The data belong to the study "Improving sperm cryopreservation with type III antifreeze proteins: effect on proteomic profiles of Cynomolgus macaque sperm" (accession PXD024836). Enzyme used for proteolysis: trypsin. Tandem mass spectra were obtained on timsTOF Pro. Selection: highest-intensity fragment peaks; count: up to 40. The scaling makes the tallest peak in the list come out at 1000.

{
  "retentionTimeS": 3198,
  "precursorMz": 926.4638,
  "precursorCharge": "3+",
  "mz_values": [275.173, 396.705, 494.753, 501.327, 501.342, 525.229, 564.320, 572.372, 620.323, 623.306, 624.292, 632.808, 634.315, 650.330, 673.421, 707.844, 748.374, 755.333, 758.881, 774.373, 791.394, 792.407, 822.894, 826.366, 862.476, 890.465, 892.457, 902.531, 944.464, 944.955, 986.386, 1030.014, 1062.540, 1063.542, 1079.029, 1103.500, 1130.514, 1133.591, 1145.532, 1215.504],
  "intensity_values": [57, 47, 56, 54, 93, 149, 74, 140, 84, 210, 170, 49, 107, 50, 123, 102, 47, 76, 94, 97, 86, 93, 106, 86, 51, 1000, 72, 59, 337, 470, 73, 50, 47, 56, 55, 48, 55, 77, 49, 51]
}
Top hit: AAQGPPTPAVPPNTDVMAC(+57.02)TQTALLQK
Reliability: 90%
Molecular formula: C119H197N33O39S2
Monoisotopic mass: 2776.3888 Da
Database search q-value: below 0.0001
Peak assignments:
mz,ion
275.173,y(2)
501.342,y(4)
525.229,internal-PPNTD
572.372,y(5)
623.306,b(7)
624.292,internal-PPNTDV
632.808,y(11)²⁺
673.421,y(6)
774.373,b(9)-NH3
791.394,b(9)
862.476,a(10)
890.465,b(10)
902.531,y(8)
944.464,y(17)²⁺
1062.540,y(9)
1063.542,y(9) isotope
1133.591,y(10)